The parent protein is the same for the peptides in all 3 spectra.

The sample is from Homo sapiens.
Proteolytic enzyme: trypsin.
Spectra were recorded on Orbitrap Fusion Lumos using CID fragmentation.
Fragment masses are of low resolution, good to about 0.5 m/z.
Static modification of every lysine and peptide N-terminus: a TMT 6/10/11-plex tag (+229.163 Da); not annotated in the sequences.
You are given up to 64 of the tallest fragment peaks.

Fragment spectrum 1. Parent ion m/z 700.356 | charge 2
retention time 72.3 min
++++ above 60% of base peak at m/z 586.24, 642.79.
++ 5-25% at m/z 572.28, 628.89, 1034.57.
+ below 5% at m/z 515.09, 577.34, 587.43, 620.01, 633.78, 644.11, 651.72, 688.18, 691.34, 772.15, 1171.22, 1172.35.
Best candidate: IGDQEFDHLP
Match confidence: 98%
Annotation:
515.09  b(3)
586.24  b(8)(2+)
633.78  b(9)-18(2+)
642.79  b(9)(2+)
691.34  precursor-18(2+)
772.15  b(5)
1034.57  b(7)

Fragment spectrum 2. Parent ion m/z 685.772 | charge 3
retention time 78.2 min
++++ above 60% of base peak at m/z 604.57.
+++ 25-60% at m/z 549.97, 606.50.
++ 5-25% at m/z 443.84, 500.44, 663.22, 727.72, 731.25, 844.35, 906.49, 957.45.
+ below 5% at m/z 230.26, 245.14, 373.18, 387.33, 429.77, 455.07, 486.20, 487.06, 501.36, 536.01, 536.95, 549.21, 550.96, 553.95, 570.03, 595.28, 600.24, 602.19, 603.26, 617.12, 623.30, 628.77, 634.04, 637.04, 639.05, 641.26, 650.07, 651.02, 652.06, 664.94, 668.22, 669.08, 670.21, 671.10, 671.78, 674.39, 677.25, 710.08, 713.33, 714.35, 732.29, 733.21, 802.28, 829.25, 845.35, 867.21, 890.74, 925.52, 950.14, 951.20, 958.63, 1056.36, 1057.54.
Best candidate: KGEILVIIEKPE
Match confidence: 99%
Annotation:
245.14  y(2)
387.33  b(3)(2+)
443.84  b(4)(2+)
500.44  b(5)(2+)
549.97  b(6)(2+)
602.19  y(3)
603.26  y(3) M+1
604.57  b(10)(3+)
606.50  b(7)(2+)
663.22  b(8)(2+)
713.33  y(4)-18
714.35  y(4)-18 M+1
727.72  b(9)(2+)
731.25  y(4)
732.29  y(4) M+1
844.35  y(5)
906.49  b(10)(2+)
957.45  y(6)

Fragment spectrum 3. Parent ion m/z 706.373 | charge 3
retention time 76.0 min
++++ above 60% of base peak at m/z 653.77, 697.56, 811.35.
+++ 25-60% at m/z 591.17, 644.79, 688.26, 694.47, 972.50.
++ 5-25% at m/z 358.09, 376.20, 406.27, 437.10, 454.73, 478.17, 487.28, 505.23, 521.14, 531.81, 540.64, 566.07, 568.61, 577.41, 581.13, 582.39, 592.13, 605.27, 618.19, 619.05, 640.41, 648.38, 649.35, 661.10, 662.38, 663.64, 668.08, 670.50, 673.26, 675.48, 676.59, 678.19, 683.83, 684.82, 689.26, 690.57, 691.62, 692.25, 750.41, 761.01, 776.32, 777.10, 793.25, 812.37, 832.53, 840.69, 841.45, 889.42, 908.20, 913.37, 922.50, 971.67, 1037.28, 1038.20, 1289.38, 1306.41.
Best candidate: VSAPNLPTAEDNLEYVR
Match confidence: 99%
Annotation:
437.10  y(3)
454.73  y(7)(2+) or b(7)(2+)
487.28  b(3)
505.23  b(8)(2+)
540.64  b(9)(2+)
605.27  y(10)(2+) or b(10)(2+)
644.79  y(11)-18(2+)
653.77  y(11)(2+)
662.38  y(5)-17
776.32  b(13)(2+) or y(6)-17
793.25  y(6)
811.35  b(6)
812.37  b(6) M+1
913.37  b(15)-18(2+)
922.50  b(15)(2+)
1306.41  y(11)

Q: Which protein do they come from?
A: Crk-like protein (CRKL, P46109).

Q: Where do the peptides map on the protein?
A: IGDQEFDHLP (73-82), VSAPNLPTAEDNLEYVR (113-129), KGEILVIIEKPE (146-157).

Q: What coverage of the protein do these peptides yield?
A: 39/303 residues (13%).